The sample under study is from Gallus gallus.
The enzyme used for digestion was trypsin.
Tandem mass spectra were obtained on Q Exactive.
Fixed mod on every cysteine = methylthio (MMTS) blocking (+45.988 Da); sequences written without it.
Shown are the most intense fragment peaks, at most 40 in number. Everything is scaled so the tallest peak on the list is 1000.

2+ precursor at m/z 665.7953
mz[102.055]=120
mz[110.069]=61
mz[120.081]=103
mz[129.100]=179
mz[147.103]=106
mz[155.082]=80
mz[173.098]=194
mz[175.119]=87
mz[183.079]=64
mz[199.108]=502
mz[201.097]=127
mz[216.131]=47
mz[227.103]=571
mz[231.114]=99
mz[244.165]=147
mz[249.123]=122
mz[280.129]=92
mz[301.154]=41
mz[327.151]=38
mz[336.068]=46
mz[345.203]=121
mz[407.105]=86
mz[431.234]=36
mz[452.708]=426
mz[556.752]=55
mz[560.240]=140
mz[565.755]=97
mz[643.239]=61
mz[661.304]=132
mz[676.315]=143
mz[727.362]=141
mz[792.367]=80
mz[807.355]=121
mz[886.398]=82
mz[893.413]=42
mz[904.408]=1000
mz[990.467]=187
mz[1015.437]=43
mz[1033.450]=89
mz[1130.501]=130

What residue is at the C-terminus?
K (lysine).

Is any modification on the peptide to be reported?
None.

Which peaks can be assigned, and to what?
y_2	244.165
y_6	676.315
y_7	807.355
y_8	904.408
y_8^2	452.708
y_9	1033.450
y_10	1130.501
y_10^2	565.755
y_8-H2O	886.398
y_9-H2O	1015.437
y_10-H2O^2	556.752
b_3-H2O	280.129
a_1	102.055
int. TP	199.108
int. PE	227.103

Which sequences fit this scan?
EAPEPMDTDTPK (prob. 0.99)

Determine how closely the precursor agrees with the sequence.
theoretical_mz=665.7952; error=+0.2 ppm.

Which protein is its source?
Signal transducer and activator of transcription (STAT1, A0A8V0YP10), residues 714 to 725 (shared; other genes: 1).

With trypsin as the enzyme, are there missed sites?
No site was missed.

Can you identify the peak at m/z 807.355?
m/z 807.355 is labelled y_7, which refers to the last 7 residues (MDTDTPK), charge 1+.